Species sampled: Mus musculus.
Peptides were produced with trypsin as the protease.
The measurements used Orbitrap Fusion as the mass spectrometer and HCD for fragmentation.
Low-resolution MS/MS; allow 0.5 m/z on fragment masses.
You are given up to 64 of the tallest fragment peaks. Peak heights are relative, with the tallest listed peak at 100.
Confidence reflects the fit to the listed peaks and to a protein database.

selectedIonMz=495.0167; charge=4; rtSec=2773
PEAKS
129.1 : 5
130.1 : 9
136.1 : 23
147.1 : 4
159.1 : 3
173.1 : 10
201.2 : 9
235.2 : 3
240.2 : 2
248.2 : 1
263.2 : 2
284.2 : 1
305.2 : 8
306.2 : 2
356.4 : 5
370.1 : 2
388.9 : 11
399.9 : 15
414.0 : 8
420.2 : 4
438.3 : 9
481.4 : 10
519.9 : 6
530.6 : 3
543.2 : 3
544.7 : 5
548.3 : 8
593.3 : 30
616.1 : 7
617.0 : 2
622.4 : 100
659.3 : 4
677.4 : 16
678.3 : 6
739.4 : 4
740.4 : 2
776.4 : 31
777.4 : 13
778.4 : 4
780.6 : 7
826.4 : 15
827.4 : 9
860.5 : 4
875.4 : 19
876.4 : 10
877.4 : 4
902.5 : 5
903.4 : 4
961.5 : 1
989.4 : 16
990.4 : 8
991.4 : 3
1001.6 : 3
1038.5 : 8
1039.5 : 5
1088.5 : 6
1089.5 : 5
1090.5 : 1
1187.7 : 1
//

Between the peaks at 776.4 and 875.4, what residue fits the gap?
A gap of 99.0 fits valine (V), residue mass 99.1.

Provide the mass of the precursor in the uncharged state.
1976.038 Da = 4 × (m/z − 1.00728).

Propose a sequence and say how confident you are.
ISGLREPWYVVEKDGTK, probability 99%

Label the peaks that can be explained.
m/z 129.1: y1-H2O
m/z 130.1: y1-NH3
m/z 136.1: imm(Y)
m/z 147.1: y1
m/z 159.1: imm(W)
m/z 173.1: a2
m/z 201.2: b2
m/z 248.2: y2
m/z 305.2: y3
m/z 388.9: y7++
m/z 420.2: y4
m/z 438.3: y8++
m/z 519.9: y9++
m/z 548.3: y5
m/z 593.3: y15+++
m/z 622.4: y16+++
m/z 659.3: y6-H2O
m/z 677.4: y6
m/z 678.3: y6 iso1
m/z 776.4: y7
m/z 777.4: y7 iso1
m/z 860.5: y14++
m/z 875.4: y8
m/z 876.4: y8 iso1
m/z 1038.5: y9
m/z 1039.5: y9 iso1